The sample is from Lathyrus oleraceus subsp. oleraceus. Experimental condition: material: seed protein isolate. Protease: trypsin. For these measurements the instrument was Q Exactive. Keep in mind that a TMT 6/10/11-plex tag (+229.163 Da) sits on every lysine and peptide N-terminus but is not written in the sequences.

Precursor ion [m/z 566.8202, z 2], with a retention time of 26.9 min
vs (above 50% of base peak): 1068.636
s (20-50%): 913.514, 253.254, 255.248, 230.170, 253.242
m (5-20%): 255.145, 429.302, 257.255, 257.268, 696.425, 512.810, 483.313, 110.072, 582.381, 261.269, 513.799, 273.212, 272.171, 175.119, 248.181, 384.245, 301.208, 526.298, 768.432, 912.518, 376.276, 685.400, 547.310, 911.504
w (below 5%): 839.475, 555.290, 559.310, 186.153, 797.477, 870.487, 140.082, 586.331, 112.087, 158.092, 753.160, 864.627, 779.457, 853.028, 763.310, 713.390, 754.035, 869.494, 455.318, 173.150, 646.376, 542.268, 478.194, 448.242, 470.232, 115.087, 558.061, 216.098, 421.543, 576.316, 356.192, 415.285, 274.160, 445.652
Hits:
- AM[Oxidation]VVNTPR: very likely, 90%
Chemical formula: C45[13C]4H86N13[15N]O14S
Intensity explained: 29%
Peak labels: y1 at 175.119; y2 at 272.171; y5 at 586.331; y6 at 685.400; b1 at 301.208; b2 at 448.242; b3 at 547.310; b4 at 646.376; y1-NH3 at 158.092; y2-NH3 at 255.145; y3-NH3 at 356.192; y4-NH3 at 470.232; y7-CH4SO at 768.432; b2-CH4SO at 384.245; b3-CH4SO at 483.313; b4-CH4SO at 582.381; b5-CH4SO at 696.425; b6-CH4SO at 797.477; a1 at 273.212; immonium R-NH3 at 112.087; intact tag at 230.170